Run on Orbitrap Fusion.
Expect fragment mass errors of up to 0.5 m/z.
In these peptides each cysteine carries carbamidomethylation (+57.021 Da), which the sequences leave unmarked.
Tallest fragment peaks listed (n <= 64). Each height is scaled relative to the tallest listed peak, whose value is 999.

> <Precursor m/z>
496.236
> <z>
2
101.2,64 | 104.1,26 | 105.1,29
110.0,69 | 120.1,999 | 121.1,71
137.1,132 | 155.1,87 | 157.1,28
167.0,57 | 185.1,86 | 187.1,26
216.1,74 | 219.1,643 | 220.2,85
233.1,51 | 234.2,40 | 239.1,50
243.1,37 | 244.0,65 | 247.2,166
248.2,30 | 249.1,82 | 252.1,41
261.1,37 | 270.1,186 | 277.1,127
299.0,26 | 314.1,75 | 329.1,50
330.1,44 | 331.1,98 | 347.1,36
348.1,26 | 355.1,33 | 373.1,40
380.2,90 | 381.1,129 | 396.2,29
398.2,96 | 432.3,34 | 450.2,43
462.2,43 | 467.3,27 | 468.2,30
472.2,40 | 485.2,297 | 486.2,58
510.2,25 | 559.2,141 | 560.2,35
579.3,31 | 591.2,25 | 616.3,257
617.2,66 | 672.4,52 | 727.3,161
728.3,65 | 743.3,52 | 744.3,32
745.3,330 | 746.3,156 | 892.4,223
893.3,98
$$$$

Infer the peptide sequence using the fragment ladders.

For precursor m/z 496.236 and charge 2+: neutral mass 990.457 Da.

The y series goes from the C-terminus, and its starting value is water plus a proton (19.018):
y? 155.1: +136.1 = an open gap
y? 270.1: +115.0 = D
y? 398.2: +128.1 = K/Q
y? 485.2: +87.0 = S
y? 616.3: +131.1 = M
y? 745.3: +129.0 = E
y? 892.4: +147.1 = F
What remains between the final y ion and the whole peptide (MH+)? 99.1 = V

These singly charged ions give only part of the sequence: VFEMS(K/Q)D[136.1].

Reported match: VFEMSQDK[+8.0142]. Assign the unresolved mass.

Gap 136.1 -> K[+8.0142] (136.109)
Peptide mass: 990.457 Da (calculated).

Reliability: near certain
Ions assigned: {"F immonium": 120.1, "a2": 219.1, "y6": 745.3, "y4": 485.2, "y5": 616.3, "y7": 892.4, "y2": 270.1, "b2": 247.2, "y6-18": 727.3, "y6 M+1": 746.3, "y1-18": 137.1, "y3-17": 381.1, "y7 M+1": 893.3, "y3": 398.2, "y3-18": 380.2, "y1": 155.1, "y5 M+1": 617.2, "y4 M+1": 486.2, "y2-18": 252.1, "y6^2": 373.1, "y4^2": 243.1, "y4-17": 468.2, "y4-18": 467.3, "M immonium": 104.1}